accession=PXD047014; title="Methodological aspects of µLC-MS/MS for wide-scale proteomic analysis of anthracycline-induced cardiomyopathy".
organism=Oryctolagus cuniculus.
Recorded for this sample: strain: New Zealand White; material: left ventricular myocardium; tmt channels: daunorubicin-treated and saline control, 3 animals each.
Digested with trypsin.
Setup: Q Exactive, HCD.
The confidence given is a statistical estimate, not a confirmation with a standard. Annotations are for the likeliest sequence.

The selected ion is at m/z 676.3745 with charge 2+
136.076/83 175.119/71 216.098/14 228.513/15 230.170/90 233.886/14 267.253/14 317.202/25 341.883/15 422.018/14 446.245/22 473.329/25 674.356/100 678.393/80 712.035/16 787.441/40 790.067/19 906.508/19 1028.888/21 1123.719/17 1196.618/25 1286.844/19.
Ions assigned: 175.119 y1 | 678.393 y5 | 906.508 y7 | 317.202 b1 | 446.245 b2 | 674.356 b4 | 787.441 b5 | 136.076 Y immonium | 230.170 intact tag
Best match: (+229.16)-SEIDLYNIR - 0.98
Molecular formula: C57[13C]4H99N14[15N]O19 | Cleavages seen: 5 of 8 | Organism: Oryctolagus cuniculus | Neutral mass: 1350.734 Da